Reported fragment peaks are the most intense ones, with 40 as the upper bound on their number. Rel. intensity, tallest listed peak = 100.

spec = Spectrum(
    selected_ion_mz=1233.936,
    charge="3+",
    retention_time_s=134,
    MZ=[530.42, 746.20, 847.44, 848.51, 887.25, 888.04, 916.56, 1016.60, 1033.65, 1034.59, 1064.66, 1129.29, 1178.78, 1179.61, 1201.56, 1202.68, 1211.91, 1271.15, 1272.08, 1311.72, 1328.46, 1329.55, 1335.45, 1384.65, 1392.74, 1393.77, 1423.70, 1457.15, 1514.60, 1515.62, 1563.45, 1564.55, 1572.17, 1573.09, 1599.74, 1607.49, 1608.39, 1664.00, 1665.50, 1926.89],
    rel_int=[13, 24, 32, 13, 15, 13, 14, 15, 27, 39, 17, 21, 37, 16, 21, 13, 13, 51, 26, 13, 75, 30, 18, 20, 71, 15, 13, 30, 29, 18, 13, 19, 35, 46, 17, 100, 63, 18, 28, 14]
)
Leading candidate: VLC(+57.02)LADDEQDALTQLAAVLAVGSQ(+0.98)ALWSDDAFHR
Assignment confidence: 40%
Ions assigned: 1392.74 (y26(2+)), 1271.15 (y24(2+)), 1572.17 (y29(2+)), 847.44 (y7), 1457.15 (y27(2+)), 1033.65 (y8), 746.20 (y13(2+)), 1064.66 (y20(2+)), 1016.60 (y8-17 or a9), 1926.89 (b18 or y18-17), 916.56 (b8), 848.51 (y7 isotope), 1563.45 (y29-18(2+)), 530.42 (y4)

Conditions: Proteins were proteolysed with trypsin. The instrument was LTQ Orbitrap Velos. Low-resolution MS/MS; allow 0.5 m/z on fragment masses.